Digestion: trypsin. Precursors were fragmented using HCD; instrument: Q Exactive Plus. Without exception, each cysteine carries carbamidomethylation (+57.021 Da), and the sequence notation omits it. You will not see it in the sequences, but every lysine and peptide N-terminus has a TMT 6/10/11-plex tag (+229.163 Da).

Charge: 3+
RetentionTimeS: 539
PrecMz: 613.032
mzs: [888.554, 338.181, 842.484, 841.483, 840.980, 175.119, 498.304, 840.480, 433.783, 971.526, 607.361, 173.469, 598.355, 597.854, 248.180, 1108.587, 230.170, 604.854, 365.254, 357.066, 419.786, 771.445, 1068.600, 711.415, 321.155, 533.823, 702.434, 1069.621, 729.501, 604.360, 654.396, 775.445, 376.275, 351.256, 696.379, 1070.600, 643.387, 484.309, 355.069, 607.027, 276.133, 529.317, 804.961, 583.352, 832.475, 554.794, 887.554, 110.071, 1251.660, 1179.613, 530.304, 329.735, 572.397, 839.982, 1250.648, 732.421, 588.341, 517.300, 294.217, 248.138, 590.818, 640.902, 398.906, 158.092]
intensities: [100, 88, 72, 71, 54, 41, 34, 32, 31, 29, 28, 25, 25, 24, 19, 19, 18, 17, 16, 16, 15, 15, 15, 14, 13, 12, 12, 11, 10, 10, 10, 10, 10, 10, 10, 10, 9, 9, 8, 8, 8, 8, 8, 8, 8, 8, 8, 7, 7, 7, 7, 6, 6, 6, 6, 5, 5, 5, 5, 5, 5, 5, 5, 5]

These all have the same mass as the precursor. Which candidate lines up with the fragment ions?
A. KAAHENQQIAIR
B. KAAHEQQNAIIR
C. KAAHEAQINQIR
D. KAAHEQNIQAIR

Pick C, KAAHEAQINQIR. Looking at matched b and y ions, we get 14 for A, 14 for B, 21 for C and 14 for D.

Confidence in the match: near certain
Assigned peaks: 110.071 [imm H], 158.092 [y1-NH3], 175.119 [y1], 230.170 [tag ion], 294.217 [b1++], 329.735 [b2++], 365.254 [b3++], 433.783 [b4++], 498.304 [b5++], 530.304 [y4], 533.823 [b6++], 554.794 [y9++], 597.854 [b7++], 598.355 [b7++ iso1], 607.027 [prec-H2O+++], 607.361 [prec-NH3+++], 643.387 [y5], 654.396 [b8++], 711.415 [b9++], 729.501 [b3], 771.445 [y6], 775.445 [b10++], 842.484 [y7], 971.526 [y8], 1108.587 [y9], 1179.613 [y10], 1250.648 [y11], 1251.660 [y11 iso1]